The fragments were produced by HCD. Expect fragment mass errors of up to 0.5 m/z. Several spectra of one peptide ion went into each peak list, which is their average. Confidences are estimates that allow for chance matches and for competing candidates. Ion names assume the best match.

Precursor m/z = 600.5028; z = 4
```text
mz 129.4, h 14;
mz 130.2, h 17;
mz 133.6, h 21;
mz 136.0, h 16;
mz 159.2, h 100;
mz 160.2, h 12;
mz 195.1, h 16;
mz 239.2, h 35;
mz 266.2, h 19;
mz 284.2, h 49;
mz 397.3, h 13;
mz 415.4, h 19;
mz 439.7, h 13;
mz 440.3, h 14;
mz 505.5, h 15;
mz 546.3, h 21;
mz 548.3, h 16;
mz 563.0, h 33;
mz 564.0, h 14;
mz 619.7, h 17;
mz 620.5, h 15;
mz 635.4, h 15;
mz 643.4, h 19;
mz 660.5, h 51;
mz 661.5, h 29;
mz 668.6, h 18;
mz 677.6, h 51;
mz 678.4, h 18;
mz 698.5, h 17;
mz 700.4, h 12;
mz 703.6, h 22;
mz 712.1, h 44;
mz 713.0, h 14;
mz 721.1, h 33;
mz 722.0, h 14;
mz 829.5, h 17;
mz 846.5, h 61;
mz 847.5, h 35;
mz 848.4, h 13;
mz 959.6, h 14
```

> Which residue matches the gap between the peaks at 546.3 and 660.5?
Difference 114.2, in line with asparagine (N) (residue mass 114.0).

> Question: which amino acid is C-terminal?
Lysine, K.

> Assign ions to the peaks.
284.2 y2+ +HK; 546.3 y4+ +FD; 660.5 y5+ +N; 846.5 y6+ +W; 959.6 y7+ +L; 239.2 b2+ +TH; 548.3 b5+ +DGH; 635.4 b6+ +S; 439.7 b8++ +WG; 505.5 b9++ +M; 563.0 b10++ +D; 619.7 b11++ +N; 677.6 b12++ +D; 130.2 y1-NH3+; 266.2 y2-H2O+; 643.4 y5-NH3+; 829.5 y6-NH3+; 721.1 b13++ or y18+++; 159.2 W immonium; 661.5 y5+ M+1; 847.5 y6+ M+1

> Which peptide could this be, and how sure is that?
1. THDGHSWGMDNDSLWNFDHK	0.99

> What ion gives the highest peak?
mz=159.2; ion=W immonium; description=the immonium ion of tryptophan

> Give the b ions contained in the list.
b2, b5, b6, b8, b9, b10, b11 and b12.

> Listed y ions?
y2, y4, y5, y6 and y7.